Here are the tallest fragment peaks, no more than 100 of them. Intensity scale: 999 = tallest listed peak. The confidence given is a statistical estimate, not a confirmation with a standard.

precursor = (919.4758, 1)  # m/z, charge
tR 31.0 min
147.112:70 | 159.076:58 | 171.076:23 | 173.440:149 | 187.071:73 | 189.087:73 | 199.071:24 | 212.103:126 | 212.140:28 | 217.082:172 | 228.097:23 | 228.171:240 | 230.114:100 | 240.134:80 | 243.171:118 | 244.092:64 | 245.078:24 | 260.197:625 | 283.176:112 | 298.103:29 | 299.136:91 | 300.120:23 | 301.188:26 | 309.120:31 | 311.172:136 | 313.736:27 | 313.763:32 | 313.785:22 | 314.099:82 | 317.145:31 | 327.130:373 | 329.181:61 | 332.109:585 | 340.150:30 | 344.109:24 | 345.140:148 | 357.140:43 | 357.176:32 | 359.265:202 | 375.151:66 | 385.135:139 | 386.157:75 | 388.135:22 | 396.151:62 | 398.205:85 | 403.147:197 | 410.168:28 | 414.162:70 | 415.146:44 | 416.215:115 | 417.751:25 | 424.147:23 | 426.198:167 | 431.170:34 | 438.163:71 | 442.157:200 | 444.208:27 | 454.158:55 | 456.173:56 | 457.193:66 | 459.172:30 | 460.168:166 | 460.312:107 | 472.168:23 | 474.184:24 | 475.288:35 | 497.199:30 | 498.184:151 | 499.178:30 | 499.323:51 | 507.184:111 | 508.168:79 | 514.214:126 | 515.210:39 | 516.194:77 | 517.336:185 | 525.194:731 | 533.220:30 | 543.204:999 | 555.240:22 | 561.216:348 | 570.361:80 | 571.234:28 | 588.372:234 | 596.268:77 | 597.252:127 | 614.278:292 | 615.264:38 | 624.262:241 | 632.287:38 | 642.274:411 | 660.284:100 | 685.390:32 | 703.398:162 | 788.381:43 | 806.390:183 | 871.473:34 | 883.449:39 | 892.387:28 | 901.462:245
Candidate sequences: {"SEDAGTVKI": "very high, 99%"}
Chemical formula: C38H66N10O16; Calculated mass: 918.4658 Da; Error: +2.9 ppm; Matched intensity: 55%; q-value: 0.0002
Identified fragments: {"y2": 260.197, "y3": 359.265, "y4": 460.312, "y5": 517.336, "y6": 588.372, "y7": 703.398, "b2": 217.082, "b3": 332.109, "b4": 403.147, "b5": 460.168, "b6": 561.216, "b7": 660.284, "b8": 788.381, "y5-18": 499.323, "y6-18": 570.361, "y7-18": 685.390, "b4-18": 385.135, "b5-18": 442.157, "b6-18": 543.204, "b7-18": 642.274, "a2": 189.087, "a4": 375.151, "a6": 533.220, "a7": 632.287, "p-18": 901.462, "internal-GT": 159.076, "internal-DA": 187.071, "internal-AGT-18": 212.103, "internal-VK": 228.171, "internal-AGT": 230.114, "internal-DAG": 244.092, "internal-ED": 245.078, "internal-AGTV": 329.181, "internal-DAGT": 345.140}

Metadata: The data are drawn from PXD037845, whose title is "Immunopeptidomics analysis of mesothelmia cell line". The sample was obtained from Homo sapiens. Cryomilled cells lysed in IGEPAL buffer; HLA-I complexes captured with W6/32 antibody, eluted with 10% acetic acid, RP-HPLC fractionated into 48 fractions concatenated to 10; nanoLC C18 Orbitrap Fusion DDA, HCD, no enzyme. The peptides were analyzed without enzymatic digestion. Source instrument: Orbitrap Fusion.